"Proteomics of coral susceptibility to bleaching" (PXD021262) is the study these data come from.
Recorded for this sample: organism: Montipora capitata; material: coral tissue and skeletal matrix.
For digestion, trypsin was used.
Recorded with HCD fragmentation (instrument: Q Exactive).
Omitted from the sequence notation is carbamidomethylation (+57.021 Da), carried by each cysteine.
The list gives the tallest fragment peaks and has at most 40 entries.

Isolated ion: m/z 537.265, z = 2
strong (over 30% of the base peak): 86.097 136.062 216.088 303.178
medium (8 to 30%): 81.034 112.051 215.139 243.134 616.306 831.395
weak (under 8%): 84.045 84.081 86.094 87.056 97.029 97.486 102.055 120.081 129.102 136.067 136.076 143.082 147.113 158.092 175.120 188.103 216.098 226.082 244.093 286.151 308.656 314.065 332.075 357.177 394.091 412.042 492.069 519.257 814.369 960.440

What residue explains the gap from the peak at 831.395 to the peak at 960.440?
The interval measures 129.045 and matches glutamate (E), residue mass 129.043.

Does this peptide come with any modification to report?
Negative.

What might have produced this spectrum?
#1 IENTPTDQR (99%)

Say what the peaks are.
y1 +R	175.120
y2 +Q	303.178
y4 +TD	519.257
y5 +P	616.306
y5++	308.656
y7 +NT	831.395
y8 +E	960.440
b2 +IE	243.134
b3 +N	357.177
y1-NH3	158.092
y2-NH3	286.151
y7-NH3	814.369
a2	215.139
int(NT-CO)	188.103
int(NT)	216.098
int(EN-H2O)	226.082
int(EN)	244.093
immonium E-H2O	84.045
immonium L/I	86.097
immonium N	87.056
immonium E	102.055

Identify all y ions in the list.
y1, y2, y4, y5, y7 and y8.

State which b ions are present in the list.
b2 and b3.